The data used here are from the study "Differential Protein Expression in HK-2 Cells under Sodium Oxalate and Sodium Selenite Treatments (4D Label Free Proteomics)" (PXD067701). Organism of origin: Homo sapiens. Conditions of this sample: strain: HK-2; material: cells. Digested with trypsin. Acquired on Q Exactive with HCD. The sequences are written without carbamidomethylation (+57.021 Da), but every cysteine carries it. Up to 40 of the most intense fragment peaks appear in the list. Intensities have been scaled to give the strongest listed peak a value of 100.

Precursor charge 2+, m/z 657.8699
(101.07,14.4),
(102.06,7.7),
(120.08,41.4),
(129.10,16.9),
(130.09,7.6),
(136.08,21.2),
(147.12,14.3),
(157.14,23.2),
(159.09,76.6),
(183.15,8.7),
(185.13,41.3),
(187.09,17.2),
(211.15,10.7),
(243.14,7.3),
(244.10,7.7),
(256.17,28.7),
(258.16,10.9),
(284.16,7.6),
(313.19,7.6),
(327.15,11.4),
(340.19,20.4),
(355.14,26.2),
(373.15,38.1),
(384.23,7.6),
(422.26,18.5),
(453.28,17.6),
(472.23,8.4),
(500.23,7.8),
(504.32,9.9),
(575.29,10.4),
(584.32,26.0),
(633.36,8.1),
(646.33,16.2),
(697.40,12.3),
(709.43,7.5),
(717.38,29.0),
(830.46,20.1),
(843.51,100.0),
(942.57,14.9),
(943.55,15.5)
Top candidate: EGWVPLEIMIK
Match confidence: high, 99%
Modified residues: none
Monoisotopic mass: 1313.7053 Da
Error: +15.1 ppm
Matched intensity: 43%
Bonds covered: 5 of 10
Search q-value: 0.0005
Protein: Lupus La protein (SSB, P05455)
Location: 44-54
Species: Homo sapiens
Measured neutral mass: 1313.725 Da
Order not fixed by the main ion series: E1-W3, P5-L6, I8-I10
Peak assignments:
(101.07,14.4) (unassigned),
(102.06,7.7) (a1),
(120.08,41.4) (unassigned),
(129.10,16.9) (y1-H2O),
(130.09,7.6) (y1-NH3),
(136.08,21.2) (unassigned),
(147.12,14.3) (y1),
(157.14,23.2) (unassigned),
(159.09,76.6) (imm. W),
(183.15,8.7) (unassigned),
(185.13,41.3) (unassigned),
(187.09,17.2) (unassigned),
(211.15,10.7) (unassigned),
(243.14,7.3) (unassigned),
(244.10,7.7) (unassigned),
(256.17,28.7) (unassigned),
(258.16,10.9) (unassigned),
(284.16,7.6) (unassigned),
(313.19,7.6) (unassigned),
(327.15,11.4) (unassigned),
(340.19,20.4) (unassigned),
(355.14,26.2) (b3-H2O),
(373.15,38.1) (b3),
(384.23,7.6) (unassigned),
(422.26,18.5) (y7 2+),
(453.28,17.6) (unassigned),
(472.23,8.4) (unassigned),
(500.23,7.8) (unassigned),
(504.32,9.9) (y4),
(575.29,10.4) (unassigned),
(584.32,26.0) (unassigned),
(633.36,8.1) (y5),
(646.33,16.2) (unassigned),
(697.40,12.3) (unassigned),
(709.43,7.5) (unassigned),
(717.38,29.0) (unassigned),
(830.46,20.1) (unassigned),
(843.51,100.0) (y7),
(942.57,14.9) (y8),
(943.55,15.5) (unassigned)